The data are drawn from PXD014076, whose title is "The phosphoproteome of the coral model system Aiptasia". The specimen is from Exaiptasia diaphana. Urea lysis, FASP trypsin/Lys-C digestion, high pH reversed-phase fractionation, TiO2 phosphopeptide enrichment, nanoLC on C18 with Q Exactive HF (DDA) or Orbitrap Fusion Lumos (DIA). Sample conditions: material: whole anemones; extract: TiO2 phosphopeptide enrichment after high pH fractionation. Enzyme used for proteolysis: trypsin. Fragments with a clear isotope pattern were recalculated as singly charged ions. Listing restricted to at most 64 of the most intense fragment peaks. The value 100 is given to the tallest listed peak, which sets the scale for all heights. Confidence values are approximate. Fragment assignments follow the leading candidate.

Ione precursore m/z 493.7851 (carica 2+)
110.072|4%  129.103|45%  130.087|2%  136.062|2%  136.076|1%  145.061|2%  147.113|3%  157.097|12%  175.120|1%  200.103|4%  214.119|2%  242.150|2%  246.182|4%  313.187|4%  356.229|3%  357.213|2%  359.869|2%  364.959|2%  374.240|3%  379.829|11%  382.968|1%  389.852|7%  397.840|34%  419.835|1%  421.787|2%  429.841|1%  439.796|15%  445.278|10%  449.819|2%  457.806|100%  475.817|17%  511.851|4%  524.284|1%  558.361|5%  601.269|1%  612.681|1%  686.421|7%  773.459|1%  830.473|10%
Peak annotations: 147.113: y1 +K, 246.182: y2 +V, 374.240: y3 +Q, 445.278: y4 +A, 558.361: y5 +L, 686.421: y7 +GA, 773.459: y8 +S, 830.473: y9 +G, 157.097: b2 +GV, 214.119: b3 +G, 130.087: y1-NH3, 356.229: y3-H2O, 357.213: y3-NH3, 524.284: b7-H2O, 129.103: a2, 242.150: internal GAL, 313.187: internal LAQ
Suggested sequence: GVGSGALAQVK
Probability: 99%
PTMs: none
Formula: C42H75N13O14
Theoretical neutral mass: 985.5556 Da
Taxon: Exaiptasia diaphana
Measured neutral mass: 985.556 Da